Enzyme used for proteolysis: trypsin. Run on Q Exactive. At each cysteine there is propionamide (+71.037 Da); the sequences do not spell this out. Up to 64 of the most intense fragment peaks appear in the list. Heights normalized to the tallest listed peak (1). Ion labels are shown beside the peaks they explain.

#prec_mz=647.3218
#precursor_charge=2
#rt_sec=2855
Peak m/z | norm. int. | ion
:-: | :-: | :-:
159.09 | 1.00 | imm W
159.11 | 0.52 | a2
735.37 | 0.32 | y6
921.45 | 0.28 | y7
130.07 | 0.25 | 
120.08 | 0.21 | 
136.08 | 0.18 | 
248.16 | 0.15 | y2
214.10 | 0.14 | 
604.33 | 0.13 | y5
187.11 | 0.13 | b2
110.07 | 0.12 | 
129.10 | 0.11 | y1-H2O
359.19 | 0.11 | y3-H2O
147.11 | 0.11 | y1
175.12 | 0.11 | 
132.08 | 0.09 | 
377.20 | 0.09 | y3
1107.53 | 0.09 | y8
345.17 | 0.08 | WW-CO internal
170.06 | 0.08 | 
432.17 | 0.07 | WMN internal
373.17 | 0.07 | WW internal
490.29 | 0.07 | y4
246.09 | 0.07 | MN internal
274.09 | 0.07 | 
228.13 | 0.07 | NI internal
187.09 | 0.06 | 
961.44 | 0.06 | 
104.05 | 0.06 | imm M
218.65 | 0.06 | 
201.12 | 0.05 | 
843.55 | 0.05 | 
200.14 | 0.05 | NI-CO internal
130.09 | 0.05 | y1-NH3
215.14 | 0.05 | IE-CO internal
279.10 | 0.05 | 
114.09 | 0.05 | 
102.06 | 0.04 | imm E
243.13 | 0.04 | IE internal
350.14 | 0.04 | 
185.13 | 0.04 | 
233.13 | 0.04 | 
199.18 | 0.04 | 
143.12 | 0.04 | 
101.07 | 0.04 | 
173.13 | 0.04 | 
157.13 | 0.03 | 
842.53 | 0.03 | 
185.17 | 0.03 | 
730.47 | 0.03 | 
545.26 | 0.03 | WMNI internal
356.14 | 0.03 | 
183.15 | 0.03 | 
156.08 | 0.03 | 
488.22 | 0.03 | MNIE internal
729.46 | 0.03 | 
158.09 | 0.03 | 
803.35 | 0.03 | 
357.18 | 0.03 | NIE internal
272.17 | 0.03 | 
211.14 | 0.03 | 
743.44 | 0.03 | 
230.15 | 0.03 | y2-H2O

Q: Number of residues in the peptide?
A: 10 residues long.

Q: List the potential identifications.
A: SVWWMNIETK
Estimated confidence: very strong

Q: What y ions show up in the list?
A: y1, y2, y3, y4, y5, y6, y7 and y8.

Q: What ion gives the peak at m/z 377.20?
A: The ion observed at m/z 377.20 is y3. It represents the last 3 residues (ETK), charge 1+.